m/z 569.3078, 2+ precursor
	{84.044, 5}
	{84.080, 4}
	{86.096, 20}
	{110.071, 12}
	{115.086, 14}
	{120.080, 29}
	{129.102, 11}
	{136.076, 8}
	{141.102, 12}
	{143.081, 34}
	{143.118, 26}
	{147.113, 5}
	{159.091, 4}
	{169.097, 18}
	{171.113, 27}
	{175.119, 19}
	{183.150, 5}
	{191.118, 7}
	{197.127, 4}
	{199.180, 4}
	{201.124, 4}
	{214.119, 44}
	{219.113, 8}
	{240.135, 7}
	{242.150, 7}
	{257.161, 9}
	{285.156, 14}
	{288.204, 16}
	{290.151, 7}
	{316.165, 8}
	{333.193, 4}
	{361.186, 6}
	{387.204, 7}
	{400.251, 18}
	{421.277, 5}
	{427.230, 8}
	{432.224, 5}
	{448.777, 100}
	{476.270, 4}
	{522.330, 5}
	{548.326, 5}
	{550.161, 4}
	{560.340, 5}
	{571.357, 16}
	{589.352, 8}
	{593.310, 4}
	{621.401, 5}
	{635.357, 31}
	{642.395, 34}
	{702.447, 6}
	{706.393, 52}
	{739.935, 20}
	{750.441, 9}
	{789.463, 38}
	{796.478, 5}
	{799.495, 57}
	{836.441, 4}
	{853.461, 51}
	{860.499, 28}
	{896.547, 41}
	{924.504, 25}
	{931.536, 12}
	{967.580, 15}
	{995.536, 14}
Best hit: AAAAFASM(+15.99)LLR, probability 0.99
Modified residues: oxidation on M8; Elemental formula: C50H84N14O14S; Calculated mass: 1136.6012 Da; Error: -0.1 ppm; Protein: Leucyl aminopeptidase LAP (LAP, S8GHV2); Protein positions: 358-368; Species: Toxoplasma gondii
Labelled peaks: y1 (175.119), y2 (288.204), y4 (548.326), y5 (635.357), y6 (706.393), y7 (853.461), y7^2 (427.230), y8 (924.504), y9 (995.536), b2 (143.081), b3 (214.119), b4 (285.156), b5 (432.224), y5-64 (571.357), y6-64 (642.395), y7-64 (789.463), y7-17 (836.441), y8-64 (860.499), y9-64 (931.536), a2 (115.086), a4 (257.161), internal-AAF (290.151), internal-AAAF (361.186), imm. L/I (86.096), imm. F (120.080)
Apparently also in the isolation window: GIAPPIITVEK [z=2] - y1 (147.113), b2 (171.113), b3 (242.150), y4 (476.270), y5 (589.352), y7 (799.495), y8 (896.547), y9 (967.580)

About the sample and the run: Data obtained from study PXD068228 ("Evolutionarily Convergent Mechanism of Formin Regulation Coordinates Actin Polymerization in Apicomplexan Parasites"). The sample was taken from Toxoplasma gondii ME49. Sample details: strain: ME49; extract: in-gel tryptic digest. Proteins were subjected to digestion with trypsin. The instrument used was Orbitrap Eclipse.